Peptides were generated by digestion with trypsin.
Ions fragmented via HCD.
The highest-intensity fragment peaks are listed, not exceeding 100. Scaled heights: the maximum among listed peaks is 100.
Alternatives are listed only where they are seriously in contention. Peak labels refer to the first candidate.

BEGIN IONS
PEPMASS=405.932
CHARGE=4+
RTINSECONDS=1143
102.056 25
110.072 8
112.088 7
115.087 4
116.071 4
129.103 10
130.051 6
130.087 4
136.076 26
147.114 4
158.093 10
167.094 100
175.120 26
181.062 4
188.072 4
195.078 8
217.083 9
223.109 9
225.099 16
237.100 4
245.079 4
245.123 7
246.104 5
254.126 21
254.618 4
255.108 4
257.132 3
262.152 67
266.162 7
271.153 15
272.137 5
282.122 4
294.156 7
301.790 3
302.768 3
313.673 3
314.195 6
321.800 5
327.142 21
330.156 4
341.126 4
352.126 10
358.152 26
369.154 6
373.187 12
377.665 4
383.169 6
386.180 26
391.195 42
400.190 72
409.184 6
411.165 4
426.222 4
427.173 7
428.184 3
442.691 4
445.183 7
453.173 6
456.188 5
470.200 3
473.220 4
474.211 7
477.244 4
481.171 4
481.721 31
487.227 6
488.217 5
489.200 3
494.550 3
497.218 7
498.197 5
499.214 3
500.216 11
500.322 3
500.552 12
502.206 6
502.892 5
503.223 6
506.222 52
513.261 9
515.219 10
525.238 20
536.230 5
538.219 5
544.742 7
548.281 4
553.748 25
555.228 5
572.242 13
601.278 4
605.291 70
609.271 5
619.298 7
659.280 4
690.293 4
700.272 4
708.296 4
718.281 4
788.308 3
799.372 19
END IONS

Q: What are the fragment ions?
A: 175.120 (y(1) +R); 262.152 (y(2) +S); 391.195 (y(3) +E); 506.222 (y(4) +D); 605.291 (y(5) +V); 799.372 (y(6) +H(cam)); 400.190 (y(6)++); 481.721 (y(7)++ +Y); 525.238 (y(8)++ +S); 553.748 (y(9)++ +G); 502.892 (y(12)+++ +RDE); 271.153 (b(2) +NR); 386.180 (b(3) +D); 515.219 (b(4) +E); 572.242 (b(5) +G); 659.280 (b(6) +S); 158.093 (y(1)-NH3); 245.123 (y(2)-NH3); 373.187 (y(3)-H2O); 489.200 (y(4)-NH3); 544.742 (y(9)-H2O++); 609.271 (y(10)-H2O++); 254.126 (b(2)-NH3); 369.154 (b(3)-NH3); 497.218 (b(4)-H2O); 498.197 (b(4)-NH3); 487.227 (a(4)); 217.083 (ES internal); 245.079 (DE internal); 266.162 (H(cam)V-CO internal); 272.137 (RD internal); 294.156 (H(cam)V internal); 330.156 (YH(cam)-CO internal); 358.152 (YH(cam) internal); 409.184 (H(cam)VD internal); 427.173 (SYH(cam)-H2O internal); 445.183 (SYH(cam) internal); 502.206 (GSYH(cam) internal); 102.056 (Imm-E); 110.072 (Imm-H); 112.088 (Imm-R-NH3); 136.076 (Imm-Y); 503.223 (y(12)+++ isotope)

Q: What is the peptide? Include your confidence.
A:
* NRDEGSYH(cam)VDESR - 0.90